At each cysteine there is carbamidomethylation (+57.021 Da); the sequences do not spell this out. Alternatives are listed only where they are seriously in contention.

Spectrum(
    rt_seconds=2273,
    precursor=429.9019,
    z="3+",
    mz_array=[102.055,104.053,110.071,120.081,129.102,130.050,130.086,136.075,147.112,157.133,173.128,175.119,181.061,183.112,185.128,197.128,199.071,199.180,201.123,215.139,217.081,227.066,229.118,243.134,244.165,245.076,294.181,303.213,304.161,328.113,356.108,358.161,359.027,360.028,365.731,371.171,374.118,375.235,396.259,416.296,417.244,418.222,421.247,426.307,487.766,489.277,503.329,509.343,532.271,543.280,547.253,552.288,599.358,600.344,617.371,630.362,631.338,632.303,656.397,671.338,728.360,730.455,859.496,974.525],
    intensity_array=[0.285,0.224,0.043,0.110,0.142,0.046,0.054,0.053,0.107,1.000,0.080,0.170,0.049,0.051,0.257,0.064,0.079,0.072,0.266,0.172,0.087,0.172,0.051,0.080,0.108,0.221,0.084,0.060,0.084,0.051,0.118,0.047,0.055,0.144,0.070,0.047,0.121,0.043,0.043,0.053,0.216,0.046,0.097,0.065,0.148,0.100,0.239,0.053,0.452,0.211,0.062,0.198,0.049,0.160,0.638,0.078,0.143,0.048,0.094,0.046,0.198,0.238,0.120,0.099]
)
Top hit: ALEDEINSLRK, 99%
PTMs: none
Elemental formula: C54H94N16O20
Precursor error: +0.7 ppm
Bonds covered: 9 of 10
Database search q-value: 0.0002
Protein: Major antigen-like (LOC116302483, A0A6P8IMP2)
Location: 1162-1172
Measured neutral mass: 1286.684 Da
Peak labels: a2 = 157.133 | y5 = 617.371 | immonium E = 102.055 | SL internal = 201.123 | b2 = 185.128 | y4 = 503.329 | y6 = 730.455 | ED internal = 245.076 | y9-H2O^2+ = 543.280 | y9^2+ = 552.288 | LE-CO internal = 215.139 | ED-H2O internal = 227.066 | y5-NH3 = 600.344 | y8^2+ = 487.766 | y1-H2O = 129.102 | EDE internal = 374.118 | y7 = 859.496 | EDE-H2O internal = 356.108 | y1 = 147.112 | y8 = 974.525 | y7-H2O^2+ = 421.247 | ED-CO internal = 217.081 | SL-CO internal = 173.128 | LE internal = 243.134 | y6^2+ = 365.731 | y2 = 303.213 | y1-NH3 = 130.086 | y3 = 416.296 | SL-H2O internal = 183.112 | y5-H2O = 599.358 | LED internal = 358.161

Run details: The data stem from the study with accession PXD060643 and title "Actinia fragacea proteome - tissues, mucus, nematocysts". Biological source: Actinia fragacea. The protein sample was treated with trypsin for digestion. Tandem mass spectra were obtained on Q Exactive HF.